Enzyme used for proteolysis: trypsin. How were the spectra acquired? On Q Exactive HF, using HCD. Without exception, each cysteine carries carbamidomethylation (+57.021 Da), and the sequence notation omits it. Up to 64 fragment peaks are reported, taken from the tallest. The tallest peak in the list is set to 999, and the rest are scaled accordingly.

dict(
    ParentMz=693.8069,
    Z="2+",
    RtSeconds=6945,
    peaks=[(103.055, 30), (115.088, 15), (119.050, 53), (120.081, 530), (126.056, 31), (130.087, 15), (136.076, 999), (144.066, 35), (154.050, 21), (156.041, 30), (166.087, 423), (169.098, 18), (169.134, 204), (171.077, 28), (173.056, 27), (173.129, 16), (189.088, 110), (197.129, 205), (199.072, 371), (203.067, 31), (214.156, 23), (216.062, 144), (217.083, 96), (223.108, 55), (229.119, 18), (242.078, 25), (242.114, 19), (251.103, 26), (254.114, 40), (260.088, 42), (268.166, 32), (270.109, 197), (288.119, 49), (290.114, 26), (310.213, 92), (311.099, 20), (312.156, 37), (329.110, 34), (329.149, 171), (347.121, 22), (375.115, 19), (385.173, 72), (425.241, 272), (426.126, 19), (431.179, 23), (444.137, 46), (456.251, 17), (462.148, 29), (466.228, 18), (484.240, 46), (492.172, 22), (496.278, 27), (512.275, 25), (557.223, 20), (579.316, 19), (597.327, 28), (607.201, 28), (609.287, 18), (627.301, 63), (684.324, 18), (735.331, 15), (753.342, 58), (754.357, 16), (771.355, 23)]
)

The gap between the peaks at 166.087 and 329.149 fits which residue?
The residue mass of tyrosine (Y) is 163.063, which matches the gap of 163.062.

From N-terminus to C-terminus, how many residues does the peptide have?
13 residues.

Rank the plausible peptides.
DTAPVLDSDGSYF
Confidence: 99%

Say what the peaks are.
immonium F 120.08
immonium Y 136.08
y1 166.09
internal-AP 169.10
internal-PV-CO 169.13
internal-DG 173.06
a2 189.09
internal-PV 197.13
b2-H2O 199.07
internal-DS 203.07
b2 217.08
internal-SY-CO 223.11
internal-LD 229.12
internal-SDG-H2O 242.08
internal-SY 251.10
internal-SDG 260.09
internal-APV 268.17
b3-H2O 270.11
b3 288.12
internal-PVL 310.21
y2 329.15
internal-SDGS 347.12
internal-DSDG 375.12
b4 385.17
internal-PVLD 425.24
internal-LDSD 431.18
b5-H2O 466.23
b5 484.24
internal-PVLDS 512.28
b6-H2O 579.32
b6 597.33
internal-PVLDSD 627.30